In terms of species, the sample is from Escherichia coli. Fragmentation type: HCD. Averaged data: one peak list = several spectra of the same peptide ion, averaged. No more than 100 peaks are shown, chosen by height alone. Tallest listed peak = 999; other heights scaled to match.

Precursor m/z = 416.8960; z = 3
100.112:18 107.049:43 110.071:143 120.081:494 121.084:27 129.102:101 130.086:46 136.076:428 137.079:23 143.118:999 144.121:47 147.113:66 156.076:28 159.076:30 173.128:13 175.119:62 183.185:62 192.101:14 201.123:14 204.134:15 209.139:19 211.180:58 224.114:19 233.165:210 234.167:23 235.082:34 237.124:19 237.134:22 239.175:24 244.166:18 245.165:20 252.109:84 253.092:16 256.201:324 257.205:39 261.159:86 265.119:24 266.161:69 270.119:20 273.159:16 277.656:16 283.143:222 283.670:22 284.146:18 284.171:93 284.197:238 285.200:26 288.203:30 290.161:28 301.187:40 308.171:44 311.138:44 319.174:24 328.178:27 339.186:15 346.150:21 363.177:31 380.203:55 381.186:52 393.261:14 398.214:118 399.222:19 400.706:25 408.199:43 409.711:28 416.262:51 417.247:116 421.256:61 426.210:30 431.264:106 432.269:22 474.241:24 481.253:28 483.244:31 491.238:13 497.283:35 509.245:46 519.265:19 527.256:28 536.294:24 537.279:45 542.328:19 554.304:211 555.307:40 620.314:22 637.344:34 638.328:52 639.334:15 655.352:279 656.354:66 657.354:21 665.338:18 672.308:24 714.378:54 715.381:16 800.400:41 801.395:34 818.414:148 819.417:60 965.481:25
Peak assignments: 110.071 H immonium, 120.081 F immonium, 121.084 F immonium M+1, 129.102 y1-H2O, 130.086 y1-NH3, 136.076 Y immonium, 137.079 Y immonium M+1, 143.118 a1, 144.121 a1 M+1, 147.113 y1, 159.076 internal TG, 224.114 internal NH-CO, 233.165 internal LF-CO, 234.167 internal LF-CO M+1, 237.124 internal YT-CO, 252.109 internal NH, 256.201 a2, 257.205 a2 M+1, 261.159 internal LF, 265.119 internal YT, 266.161 y2-H2O, 277.656 y5^2, 283.143 internal FY-CO, 284.146 internal FY-CO M+1, 284.171 y2, 284.197 b2, 285.200 b2 M+1, 311.138 internal FY, 319.174 y6-H2O^2, 328.178 y6^2, 380.203 y3-H2O, 381.186 y3-NH3, 398.214 y3, 399.222 y3 M+1, 400.706 y7-H2O^2, 408.199 internal GVNH, 409.711 y7^2, 431.264 b3, 432.269 b3 M+1, 474.241 y8-H2O^2, 483.244 y8^2, 497.283 y4, 537.279 y5-NH3, 554.304 y5, 555.307 y5 M+1, 637.344 y6-H2O, 638.328 y6-NH3, 639.334 y6-NH3 M+1, 655.352 y6, 656.354 y6 M+1, 657.354 y6 M+2, 800.400 y7-H2O, 801.395 y7-H2O M+1, 818.414 y7, 819.417 y7 M+1
Likeliest peptide: [+57.0215]-ILFYTGVNHK
Match probability: 0.99
Modifications: carbamidomethylation on the N-terminus; Formula: C59H89N15O15; Monoisotopic mass: 1247.6663 Da; Explained intensity: 81%; Bond coverage: 8 of 9